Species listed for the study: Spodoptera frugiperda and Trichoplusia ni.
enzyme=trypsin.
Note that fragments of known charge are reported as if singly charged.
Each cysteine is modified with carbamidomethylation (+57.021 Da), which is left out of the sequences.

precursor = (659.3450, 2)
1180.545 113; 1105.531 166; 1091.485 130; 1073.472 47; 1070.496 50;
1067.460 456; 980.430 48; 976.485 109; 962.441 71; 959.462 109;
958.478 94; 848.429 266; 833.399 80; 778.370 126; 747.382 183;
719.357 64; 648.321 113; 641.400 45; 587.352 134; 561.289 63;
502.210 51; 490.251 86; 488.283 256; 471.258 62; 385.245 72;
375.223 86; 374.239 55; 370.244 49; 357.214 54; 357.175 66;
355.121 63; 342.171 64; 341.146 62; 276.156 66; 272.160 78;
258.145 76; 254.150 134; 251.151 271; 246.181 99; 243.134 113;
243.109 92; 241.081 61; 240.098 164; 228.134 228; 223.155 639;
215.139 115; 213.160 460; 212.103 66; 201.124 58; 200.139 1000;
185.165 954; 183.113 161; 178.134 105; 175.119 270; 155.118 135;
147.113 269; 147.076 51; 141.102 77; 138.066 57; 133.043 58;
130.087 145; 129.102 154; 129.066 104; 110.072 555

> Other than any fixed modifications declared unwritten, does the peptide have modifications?
None to report.

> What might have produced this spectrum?
VLEQTCVNQVK
Confidence: 99%

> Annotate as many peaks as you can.
mz,ion
185.165,a2
213.160,b2
147.113,y1
848.429,y7
488.283,y4
747.382,y6
1105.531,y9
129.102,y1-H2O
130.087,y1-NH3
587.352,y5
976.485,y8
959.462,y8-NH3
246.181,y2
958.478,y8-H2O
471.258,y4-NH3
133.043,Imm-C(cam)
374.239,y3
357.214,y3-NH3
502.210,int(CVNQ)

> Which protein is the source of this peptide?
Maestro heat-like repeat-containing protein family member 1 (LOC118273114, A0A9R0DA59, Spodoptera frugiperda), residues 71 to 81 (not unique: other genes encoding it, 2).